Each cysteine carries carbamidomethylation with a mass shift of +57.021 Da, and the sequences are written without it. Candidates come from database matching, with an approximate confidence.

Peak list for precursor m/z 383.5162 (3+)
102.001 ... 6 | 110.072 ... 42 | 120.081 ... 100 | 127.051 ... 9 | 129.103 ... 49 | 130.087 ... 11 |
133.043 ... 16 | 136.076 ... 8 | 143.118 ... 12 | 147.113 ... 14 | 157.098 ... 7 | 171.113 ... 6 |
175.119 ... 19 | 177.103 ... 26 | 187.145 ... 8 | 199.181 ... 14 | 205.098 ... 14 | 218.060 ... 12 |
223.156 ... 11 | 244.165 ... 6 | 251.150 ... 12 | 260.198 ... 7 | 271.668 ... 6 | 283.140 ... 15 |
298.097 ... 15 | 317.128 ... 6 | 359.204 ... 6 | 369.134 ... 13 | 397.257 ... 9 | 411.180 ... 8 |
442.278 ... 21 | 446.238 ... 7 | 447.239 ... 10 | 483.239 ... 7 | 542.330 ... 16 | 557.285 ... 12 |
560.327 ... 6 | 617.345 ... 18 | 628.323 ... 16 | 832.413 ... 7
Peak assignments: 110.072 imm(H), 120.081 imm(F), 129.103 y1-18, 130.087 y1-17, 133.043 a1, 147.113 y1, 157.098 internal-GV, 177.103 internal-GF-28, 205.098 internal-GF, 218.060 b2, 223.156 internal-HI-28, 251.150 internal-HI, 260.198 y2, 298.097 internal-CH, 317.128 b3, 369.134 internal-ACH, 397.257 y3, 411.180 internal-CHI, 557.285 y4, 628.323 y5, 832.413 y7
Call: CGVGFACHIK, 99%
Modifications: only the fixed ones | Calculated mass: 1147.5267 Da | Precursor mass error: +0.1 ppm | Cleavages seen: 7 of 9 | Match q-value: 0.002 | Taxon: Neurospora crassa | Neutral mass: 1147.527 Da

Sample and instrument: Organism(s): Neurospora crassa. Conditions of this sample: strain: FGSC 2489; genotype: wild type; medium: Vogel's salts, pre-grown on 2% sucrose; treatment: D-galacturonic acid + L-rhamnose; dose: 1 mM each; time: 2 minute. Proteins were subjected to digestion with trypsin. What were the spectra measured on? Q Exactive.